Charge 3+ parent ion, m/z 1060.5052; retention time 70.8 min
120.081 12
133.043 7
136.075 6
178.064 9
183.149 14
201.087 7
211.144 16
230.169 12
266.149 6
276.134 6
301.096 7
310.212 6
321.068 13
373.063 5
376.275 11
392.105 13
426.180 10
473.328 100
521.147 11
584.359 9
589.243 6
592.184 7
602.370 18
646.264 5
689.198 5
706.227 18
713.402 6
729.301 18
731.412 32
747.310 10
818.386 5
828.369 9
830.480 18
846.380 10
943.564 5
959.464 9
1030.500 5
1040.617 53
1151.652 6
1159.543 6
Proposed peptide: C[Carbamidomethyl]C[Carbamidomethyl]AEANPPAC[Carbamidomethyl]YGTVLAEFQPLVEEPK[TMT6plex]
Est. probability: 90%
Modifications: carbamidomethylation on C1, carbamidomethylation on C2, carbamidomethylation on C10 and a TMT 6/10/11-plex tag on K26 | Elemental formula: C136[13C]4H216N33[15N]O44S3 | Precursor mass error: -1.2 ppm | Bonds covered: 12 of 25 | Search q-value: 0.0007 | Taxon: Mus musculus | Observed mass: 3178.494 Da | Residues the ladder does not order: P7-Q19
Ions assigned:
120.081 → immonium F
133.043 → a1
136.075 → immonium Y
183.149 → int. PL-CO
201.087 → int. AE
211.144 → int. PL
230.169 → whole tag
266.149 → int. PPA
276.134 → int. FQ
310.212 → int. PLV
321.068 → b2
376.275 → y1
392.105 → b3
426.180 → int. PPAC[Carbamidomethyl]
473.328 → y2
521.147 → b4
584.359 → y3-H2O
589.243 → int. PPAC[Carbamidomethyl]Y
592.184 → b5
602.370 → y3
646.264 → int. PPAC[Carbamidomethyl]YG
689.198 → b6-NH3
706.227 → b6
713.402 → y4-H2O
731.412 → y4
830.480 → y5
943.564 → y6
1040.617 → y7
1151.652 → y8-NH3

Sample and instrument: The specimen is from Mus musculus. Recorded for this sample: strain: C57BL/6N; sex: male and female mixed in TMT set. The enzyme used for digestion was trypsin. Instrument: Orbitrap Exploris 240, HCD.